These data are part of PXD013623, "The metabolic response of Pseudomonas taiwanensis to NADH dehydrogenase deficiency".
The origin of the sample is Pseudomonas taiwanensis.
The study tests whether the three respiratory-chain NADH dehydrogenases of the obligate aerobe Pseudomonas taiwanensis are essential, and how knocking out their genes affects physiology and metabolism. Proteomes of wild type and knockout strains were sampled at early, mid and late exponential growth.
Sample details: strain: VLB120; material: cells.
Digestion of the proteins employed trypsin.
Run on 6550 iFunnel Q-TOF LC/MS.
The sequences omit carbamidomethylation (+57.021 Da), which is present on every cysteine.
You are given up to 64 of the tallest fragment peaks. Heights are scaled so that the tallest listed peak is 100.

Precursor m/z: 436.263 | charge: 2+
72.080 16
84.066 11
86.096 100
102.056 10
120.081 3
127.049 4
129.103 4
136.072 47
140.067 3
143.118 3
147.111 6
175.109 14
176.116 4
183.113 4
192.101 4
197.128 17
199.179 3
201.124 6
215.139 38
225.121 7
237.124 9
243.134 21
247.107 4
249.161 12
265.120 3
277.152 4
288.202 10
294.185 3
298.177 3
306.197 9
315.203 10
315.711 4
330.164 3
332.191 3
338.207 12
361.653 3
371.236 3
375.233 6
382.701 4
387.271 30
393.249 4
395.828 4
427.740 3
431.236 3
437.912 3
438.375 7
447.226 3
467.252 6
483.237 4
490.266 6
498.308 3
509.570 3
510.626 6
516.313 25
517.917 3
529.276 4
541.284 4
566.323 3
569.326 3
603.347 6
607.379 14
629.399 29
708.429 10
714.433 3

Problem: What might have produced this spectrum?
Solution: ELLEVIR (very likely, 90%)

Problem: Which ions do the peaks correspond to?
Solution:
72.080: imm. V
86.096: imm. L/I
102.056: a1
215.139: a2
225.121: b2-18
243.134: b2
288.202: y2
306.197: y5-18^2
315.203: y5^2
338.207: b3-18
387.271: y3
467.252: b4-18
498.308: y4-18
516.313: y4
566.323: b5-18
629.399: y5

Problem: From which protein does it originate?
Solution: Cell division topological specificity factor MinE (minE, A0ABR6V7U0), residues 46 to 52.

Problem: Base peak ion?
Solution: The annotation at m/z 86.096 is imm. L/I, which stands for the immonium ion of leucine or isoleucine.

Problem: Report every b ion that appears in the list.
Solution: b2.